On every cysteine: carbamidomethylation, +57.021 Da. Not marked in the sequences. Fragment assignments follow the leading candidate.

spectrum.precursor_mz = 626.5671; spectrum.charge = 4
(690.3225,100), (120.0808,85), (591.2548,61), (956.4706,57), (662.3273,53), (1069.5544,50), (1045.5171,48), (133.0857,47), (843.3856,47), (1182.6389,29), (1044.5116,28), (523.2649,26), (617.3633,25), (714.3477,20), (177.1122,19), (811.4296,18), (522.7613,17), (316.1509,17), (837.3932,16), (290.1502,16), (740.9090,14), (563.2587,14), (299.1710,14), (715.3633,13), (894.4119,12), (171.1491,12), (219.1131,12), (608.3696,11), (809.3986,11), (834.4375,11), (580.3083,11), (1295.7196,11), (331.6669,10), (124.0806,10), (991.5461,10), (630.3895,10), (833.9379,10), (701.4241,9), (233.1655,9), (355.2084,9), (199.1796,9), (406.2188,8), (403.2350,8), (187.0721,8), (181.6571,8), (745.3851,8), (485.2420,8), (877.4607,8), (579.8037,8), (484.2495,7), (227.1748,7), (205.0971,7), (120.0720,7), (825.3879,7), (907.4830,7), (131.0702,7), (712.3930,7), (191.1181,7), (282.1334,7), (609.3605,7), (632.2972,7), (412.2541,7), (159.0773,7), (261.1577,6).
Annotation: y3 +HAK (355.2084) | y4 +E (484.2495) | y6 +TE (714.3477) | y7 +E (843.3856) | y8 +I (956.4706) | y9 +L (1069.5544) | y10 +L (1182.6389) | y11 +L (1295.7196) | y13++ +GA (712.3930) | y14++ +G (740.9090) | y16++ +GE (833.9379) | y17++ +F (907.4830) | b5 (591.2548) | b6 +V (690.3225) | b7 +F (837.3932) | b8 +G (894.4119) | y7-H2O (825.3879) | a5 (563.2587) | a6 (662.3273) | a7 (809.3986) | int(GE-CO) (159.0773) | int(GE) (187.0721) | int(LL-CO) (199.1796) | int(GF) (205.0971) | int(LL) (227.1748) | int(GGAL) (299.1710) | imm(F) (120.0808) | y16++ isotope (834.4375)
Matches:
1. DRDGFVFGEGGALLLIETEEHAK, probability 0.99
Chemical formula: C111H171N29O37 | Mass error: +0.1 ppm | Matched intensity: 59% | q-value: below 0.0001 | Source protein: 3-oxoacyl-[acyl-carrier-protein] synthase 2 (kasB, P9WQD7) | Position in protein: 233-255 | Measured neutral mass: 2502.239 Da

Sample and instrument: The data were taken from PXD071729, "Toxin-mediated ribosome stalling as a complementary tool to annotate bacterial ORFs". The sample is from Mycobacterium tuberculosis H37Rv. enzyme=trypsin. Acquisition instrument: Orbitrap Eclipse.